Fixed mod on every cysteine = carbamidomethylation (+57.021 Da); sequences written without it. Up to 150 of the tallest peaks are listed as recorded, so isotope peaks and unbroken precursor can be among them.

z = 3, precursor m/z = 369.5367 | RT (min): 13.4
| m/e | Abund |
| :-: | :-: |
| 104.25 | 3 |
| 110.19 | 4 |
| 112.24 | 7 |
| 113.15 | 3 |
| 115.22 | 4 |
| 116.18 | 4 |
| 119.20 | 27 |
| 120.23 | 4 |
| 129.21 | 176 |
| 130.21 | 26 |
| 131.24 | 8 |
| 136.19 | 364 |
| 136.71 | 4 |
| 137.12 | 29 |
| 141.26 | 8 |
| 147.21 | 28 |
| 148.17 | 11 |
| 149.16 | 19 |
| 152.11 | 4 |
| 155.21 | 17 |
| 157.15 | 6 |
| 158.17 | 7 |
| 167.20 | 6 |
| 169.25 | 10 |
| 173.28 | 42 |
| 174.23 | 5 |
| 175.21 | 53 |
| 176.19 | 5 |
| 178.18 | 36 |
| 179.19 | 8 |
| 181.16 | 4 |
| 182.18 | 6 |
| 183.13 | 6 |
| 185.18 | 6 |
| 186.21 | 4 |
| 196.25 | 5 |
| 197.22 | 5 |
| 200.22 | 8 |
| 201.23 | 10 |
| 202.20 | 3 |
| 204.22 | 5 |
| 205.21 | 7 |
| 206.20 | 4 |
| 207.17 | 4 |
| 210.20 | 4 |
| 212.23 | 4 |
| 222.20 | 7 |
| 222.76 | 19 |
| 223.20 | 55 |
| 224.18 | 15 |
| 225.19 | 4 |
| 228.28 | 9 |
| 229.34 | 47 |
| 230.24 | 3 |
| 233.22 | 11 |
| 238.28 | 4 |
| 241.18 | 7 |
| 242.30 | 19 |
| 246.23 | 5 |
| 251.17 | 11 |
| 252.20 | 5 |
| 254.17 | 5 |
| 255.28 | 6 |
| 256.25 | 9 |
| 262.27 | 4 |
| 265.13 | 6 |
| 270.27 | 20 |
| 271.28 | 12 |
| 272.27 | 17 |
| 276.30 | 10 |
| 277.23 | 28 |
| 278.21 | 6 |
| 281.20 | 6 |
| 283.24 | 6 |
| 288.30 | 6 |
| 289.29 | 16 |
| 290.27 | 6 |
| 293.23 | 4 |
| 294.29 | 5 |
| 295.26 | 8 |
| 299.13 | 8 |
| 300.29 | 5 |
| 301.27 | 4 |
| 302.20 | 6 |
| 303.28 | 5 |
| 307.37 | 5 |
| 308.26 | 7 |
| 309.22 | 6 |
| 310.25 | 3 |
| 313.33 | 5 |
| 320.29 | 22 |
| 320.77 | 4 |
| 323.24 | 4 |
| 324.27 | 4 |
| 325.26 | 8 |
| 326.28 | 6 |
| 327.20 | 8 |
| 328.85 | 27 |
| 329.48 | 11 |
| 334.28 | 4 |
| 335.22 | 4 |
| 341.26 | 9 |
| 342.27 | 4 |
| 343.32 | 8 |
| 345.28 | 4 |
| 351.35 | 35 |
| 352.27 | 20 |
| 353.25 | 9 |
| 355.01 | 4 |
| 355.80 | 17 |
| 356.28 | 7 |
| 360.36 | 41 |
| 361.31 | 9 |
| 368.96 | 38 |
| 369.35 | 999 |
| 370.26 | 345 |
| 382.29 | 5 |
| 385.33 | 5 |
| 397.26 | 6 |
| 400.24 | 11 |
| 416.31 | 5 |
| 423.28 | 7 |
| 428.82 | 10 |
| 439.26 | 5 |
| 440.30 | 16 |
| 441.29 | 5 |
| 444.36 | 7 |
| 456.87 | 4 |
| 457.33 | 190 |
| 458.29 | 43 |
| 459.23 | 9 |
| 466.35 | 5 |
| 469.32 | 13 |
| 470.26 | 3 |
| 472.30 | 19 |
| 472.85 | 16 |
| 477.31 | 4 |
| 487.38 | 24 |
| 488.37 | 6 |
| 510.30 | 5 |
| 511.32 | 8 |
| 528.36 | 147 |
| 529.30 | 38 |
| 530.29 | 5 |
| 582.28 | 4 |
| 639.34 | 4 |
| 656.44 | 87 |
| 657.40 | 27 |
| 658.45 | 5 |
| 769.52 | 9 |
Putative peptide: YSSIKAPANR, probability 99%
Modifications: none
Chemical formula: C48H79N15O15
Theoretical neutral mass: 1105.5880 Da
Precursor error: +0.2 ppm
Intensity explained: 31%
Cleavages seen: 9 of 9
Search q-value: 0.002
Organism: Mus musculus
Residues whose order the peaks leave open: none
Assignments: 136.19 is imm. Y, 457.33 is y4, 528.36 is y5, 656.44 is y6, 223.20 is a2, 175.21 is y1, 229.34 is y4(2+), 458.29 is y4 iso1, 360.36 is y3, 529.30 is y5 iso1, 328.85 is y6(2+), 657.40 is y6 iso1, 472.30 is y9(2+), 289.29 is y2, 440.30 is y4-17, 251.17 is b2, 428.82 is y8(2+), 769.52 is y7, 361.31 is y3 iso1, 441.29 is y4-17 iso1

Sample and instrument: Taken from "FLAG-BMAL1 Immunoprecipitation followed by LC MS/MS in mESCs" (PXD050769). Organism(s): Mus musculus. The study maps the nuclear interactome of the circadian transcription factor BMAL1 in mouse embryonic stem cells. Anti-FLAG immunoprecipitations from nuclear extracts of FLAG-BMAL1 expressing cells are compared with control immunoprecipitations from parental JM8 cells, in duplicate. Conditions of this sample: strain: embryonic stem cells; material: nuclear extract; genotype: FLAG-BMAL1 expressing; treatment: anti-FLAG immunoprecipitation; extract: anti-FLAG pull-down, on-bead tryptic digest. The sample was digested using trypsin. Acquired on LTQ Orbitrap with HCD. Fragment masses are of low resolution, good to about 0.5 m/z.